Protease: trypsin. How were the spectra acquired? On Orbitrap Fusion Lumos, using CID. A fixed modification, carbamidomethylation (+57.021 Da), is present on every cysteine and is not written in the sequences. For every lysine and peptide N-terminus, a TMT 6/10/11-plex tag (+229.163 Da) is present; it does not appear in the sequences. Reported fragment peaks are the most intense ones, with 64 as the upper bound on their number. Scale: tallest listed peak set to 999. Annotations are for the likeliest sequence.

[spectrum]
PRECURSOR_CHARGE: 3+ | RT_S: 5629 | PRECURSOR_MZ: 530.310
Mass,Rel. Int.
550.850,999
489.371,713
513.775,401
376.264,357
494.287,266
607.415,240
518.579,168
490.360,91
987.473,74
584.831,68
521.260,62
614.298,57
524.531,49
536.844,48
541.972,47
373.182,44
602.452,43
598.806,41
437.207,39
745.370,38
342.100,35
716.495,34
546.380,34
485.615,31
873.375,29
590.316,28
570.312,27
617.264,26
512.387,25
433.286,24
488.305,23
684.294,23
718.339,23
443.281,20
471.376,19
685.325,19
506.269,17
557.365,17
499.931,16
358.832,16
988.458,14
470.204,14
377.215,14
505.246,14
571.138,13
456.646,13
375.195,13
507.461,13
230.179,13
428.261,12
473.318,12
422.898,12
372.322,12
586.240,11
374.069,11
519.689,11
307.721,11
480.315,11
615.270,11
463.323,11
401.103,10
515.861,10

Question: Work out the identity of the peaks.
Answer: 376.26 = y1 +K; 489.37 = y2 +L; 602.45 = y3 +I; 716.50 = y4 +N; 488.31 = y6++ +MQ; 745.37 = b5; 987.47 = b7 +QN

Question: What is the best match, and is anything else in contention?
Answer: TGPEMQNILK
P(correct): 99%